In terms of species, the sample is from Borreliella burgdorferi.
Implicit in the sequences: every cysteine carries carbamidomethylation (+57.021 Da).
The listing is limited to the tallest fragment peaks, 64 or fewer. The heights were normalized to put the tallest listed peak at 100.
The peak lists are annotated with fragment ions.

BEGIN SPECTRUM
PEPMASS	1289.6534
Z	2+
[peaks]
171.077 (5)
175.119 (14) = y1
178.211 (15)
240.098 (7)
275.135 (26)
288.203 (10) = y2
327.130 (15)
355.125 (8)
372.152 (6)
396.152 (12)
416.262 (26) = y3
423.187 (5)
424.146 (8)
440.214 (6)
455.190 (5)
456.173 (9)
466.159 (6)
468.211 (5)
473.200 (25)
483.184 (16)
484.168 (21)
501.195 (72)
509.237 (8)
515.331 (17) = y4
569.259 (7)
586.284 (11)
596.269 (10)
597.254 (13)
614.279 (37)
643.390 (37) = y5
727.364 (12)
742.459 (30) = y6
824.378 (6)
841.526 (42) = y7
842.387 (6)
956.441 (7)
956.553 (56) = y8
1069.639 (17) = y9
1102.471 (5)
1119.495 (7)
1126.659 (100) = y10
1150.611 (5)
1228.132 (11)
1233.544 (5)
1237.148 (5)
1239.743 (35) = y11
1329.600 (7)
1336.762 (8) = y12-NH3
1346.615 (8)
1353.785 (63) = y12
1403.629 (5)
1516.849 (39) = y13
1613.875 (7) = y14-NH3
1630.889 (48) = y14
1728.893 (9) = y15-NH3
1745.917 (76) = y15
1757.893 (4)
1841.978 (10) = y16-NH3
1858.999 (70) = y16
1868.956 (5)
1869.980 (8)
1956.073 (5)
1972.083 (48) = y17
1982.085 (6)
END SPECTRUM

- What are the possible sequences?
  [Acetyl]-SSM[Oxidation]NEIIDNYNLGIDVVQVQIR
Est. probability: 90%